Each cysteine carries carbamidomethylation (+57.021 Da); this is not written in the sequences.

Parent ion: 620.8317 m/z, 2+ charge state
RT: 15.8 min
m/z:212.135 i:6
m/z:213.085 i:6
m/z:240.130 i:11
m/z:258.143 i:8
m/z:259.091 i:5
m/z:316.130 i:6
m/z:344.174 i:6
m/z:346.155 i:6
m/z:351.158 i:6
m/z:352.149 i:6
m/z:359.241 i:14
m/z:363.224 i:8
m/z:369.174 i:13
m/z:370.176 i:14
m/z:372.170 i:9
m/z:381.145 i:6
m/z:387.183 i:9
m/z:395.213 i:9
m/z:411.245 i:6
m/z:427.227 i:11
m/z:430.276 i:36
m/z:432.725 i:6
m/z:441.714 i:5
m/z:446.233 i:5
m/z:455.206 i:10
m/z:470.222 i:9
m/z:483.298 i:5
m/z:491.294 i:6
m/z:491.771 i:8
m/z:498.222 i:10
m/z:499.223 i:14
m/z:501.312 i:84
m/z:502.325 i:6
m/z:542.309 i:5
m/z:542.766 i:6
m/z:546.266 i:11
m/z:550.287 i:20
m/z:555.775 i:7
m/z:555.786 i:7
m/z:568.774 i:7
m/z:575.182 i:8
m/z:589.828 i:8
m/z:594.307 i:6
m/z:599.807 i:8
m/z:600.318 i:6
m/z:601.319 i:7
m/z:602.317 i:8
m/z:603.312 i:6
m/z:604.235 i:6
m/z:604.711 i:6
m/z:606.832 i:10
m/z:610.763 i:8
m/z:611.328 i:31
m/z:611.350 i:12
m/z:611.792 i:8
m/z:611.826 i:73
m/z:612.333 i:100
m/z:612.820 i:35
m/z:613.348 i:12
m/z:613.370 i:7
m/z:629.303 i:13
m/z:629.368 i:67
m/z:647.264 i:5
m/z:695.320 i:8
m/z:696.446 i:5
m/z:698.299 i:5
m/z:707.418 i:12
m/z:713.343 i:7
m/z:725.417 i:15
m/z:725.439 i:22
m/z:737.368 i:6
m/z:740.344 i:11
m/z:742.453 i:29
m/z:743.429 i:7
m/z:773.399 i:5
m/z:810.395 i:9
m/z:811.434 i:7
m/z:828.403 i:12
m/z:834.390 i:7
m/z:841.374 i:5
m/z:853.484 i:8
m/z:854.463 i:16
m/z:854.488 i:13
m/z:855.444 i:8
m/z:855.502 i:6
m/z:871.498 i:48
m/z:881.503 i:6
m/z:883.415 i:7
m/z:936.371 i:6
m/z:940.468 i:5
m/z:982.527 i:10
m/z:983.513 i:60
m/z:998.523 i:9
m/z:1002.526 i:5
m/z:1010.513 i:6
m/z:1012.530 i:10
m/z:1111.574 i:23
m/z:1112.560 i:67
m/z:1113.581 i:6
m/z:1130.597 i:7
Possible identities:
1) KEEELQ[Ammonia-loss]AALAR, probability 0.35
Neutral mass: 1239.649 Da
Matched peaks:
* 359.241 = y3
* 430.276 = y4
* 501.312 = y5
* 725.439 = y7
* 363.224 = y7^2+
* 854.463 = y8
* 983.513 = y9
* 1112.560 = y10
* 258.143 = b2
* 387.183 = b3
* 629.303 = b5
* 740.344 = b6
* 441.714 = b8^2+
* 240.130 = b2-H2O
* 369.174 = b3-H2O
* 498.222 = b4-H2O
* 601.319 = a5
* 611.826 = prec-H2O^2+
* 612.333 = prec-H2O^2+ isotope

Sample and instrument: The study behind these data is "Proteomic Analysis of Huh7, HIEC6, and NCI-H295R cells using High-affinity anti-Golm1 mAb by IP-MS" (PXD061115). organism=Homo sapiens. Sample conditions: strain: NCI-H295R; treatment: control IgG pull-down; extract: immunoprecipitation. Digested with trypsin. The data come from Bruker Daltonics timsTOF series.